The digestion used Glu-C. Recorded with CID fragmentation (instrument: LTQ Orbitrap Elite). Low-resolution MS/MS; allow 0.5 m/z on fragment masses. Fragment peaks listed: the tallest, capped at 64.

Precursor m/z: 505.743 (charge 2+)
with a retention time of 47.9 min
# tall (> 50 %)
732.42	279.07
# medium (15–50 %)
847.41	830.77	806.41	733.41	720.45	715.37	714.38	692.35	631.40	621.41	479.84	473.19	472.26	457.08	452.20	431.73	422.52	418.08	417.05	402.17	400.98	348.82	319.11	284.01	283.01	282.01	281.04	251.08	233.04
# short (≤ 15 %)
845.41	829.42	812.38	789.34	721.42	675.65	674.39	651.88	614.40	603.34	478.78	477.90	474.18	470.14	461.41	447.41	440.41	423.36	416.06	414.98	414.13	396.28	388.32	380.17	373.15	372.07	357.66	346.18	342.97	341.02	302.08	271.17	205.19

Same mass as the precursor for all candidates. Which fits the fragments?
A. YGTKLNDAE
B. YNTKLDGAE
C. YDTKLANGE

Candidate C.

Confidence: firm, 99%
Interpreted peaks: y2 at 205.19, a2 at 251.08, b2 at 279.07, y3-NH3 at 302.08, y3 at 319.11, b3 at 380.17, b5-H2O at 603.34, b5 at 621.41, y6 at 631.40, b6-H2O at 674.39, b6 at 692.35, y7 at 732.42, y7 isotope at 733.41, b7 at 806.41, y8-H2O at 829.42, b8-H2O at 845.41, y8 at 847.41